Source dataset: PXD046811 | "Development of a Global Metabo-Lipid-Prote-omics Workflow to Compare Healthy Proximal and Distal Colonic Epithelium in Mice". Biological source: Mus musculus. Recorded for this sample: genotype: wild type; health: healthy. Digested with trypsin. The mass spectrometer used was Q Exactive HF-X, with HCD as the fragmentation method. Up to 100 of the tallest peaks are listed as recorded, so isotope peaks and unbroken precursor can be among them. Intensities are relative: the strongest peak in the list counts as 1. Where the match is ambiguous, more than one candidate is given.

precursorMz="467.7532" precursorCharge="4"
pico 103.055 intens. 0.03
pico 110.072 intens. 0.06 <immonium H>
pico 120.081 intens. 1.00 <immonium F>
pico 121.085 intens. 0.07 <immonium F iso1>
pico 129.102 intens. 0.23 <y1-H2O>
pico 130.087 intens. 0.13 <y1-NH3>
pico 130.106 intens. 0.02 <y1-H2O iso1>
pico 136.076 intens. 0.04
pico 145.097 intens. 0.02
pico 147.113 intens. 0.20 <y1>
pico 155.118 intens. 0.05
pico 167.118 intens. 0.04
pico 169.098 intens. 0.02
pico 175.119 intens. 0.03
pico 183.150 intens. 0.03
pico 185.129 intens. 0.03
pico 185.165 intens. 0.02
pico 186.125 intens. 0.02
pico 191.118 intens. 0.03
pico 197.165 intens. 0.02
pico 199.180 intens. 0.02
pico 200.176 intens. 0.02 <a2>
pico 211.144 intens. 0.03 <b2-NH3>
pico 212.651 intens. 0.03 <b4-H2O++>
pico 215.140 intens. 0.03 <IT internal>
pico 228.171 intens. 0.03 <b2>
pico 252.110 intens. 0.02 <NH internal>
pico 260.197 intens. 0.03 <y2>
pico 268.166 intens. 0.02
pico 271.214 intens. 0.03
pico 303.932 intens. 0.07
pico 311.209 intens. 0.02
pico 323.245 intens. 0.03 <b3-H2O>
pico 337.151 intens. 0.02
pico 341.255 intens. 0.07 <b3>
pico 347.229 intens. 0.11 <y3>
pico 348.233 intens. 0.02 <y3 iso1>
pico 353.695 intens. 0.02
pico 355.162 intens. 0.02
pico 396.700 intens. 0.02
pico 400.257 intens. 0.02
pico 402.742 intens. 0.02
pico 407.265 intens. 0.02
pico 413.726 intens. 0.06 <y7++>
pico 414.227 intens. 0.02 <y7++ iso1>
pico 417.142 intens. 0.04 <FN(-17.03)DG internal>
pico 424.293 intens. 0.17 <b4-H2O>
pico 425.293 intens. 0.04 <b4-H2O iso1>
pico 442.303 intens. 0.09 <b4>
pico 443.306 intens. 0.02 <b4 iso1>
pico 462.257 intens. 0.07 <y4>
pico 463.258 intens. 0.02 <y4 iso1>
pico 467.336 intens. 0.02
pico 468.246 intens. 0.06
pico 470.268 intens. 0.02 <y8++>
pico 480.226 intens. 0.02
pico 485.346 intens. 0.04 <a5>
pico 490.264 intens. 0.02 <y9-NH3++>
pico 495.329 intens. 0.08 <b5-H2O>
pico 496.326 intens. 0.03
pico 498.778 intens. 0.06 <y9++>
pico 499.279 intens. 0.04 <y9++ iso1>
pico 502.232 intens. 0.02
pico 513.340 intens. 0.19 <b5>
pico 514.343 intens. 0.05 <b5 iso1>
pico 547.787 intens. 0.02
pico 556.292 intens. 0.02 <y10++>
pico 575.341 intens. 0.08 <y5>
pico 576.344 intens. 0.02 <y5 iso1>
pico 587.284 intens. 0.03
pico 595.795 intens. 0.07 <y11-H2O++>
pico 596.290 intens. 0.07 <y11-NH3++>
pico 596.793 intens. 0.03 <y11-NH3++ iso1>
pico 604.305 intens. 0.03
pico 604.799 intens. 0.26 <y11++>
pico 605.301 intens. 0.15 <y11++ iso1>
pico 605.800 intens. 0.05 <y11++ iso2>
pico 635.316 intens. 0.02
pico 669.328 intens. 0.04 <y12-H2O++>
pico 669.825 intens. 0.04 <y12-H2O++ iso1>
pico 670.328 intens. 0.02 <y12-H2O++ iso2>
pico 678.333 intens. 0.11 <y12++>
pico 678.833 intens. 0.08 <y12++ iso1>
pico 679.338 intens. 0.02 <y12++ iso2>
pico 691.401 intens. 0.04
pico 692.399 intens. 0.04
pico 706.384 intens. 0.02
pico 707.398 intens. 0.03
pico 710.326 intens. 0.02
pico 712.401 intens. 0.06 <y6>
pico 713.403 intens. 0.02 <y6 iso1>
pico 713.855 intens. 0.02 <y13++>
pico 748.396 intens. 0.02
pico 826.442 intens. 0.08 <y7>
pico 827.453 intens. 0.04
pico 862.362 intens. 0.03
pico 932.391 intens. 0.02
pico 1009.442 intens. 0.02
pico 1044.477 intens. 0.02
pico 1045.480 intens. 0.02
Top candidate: KVITAFN(-17.03)DGLNHLDSLK
Probability: 0.75
Other contenders: another sequence or form, probability 0.25
Precursor neutral mass: 1866.984 Da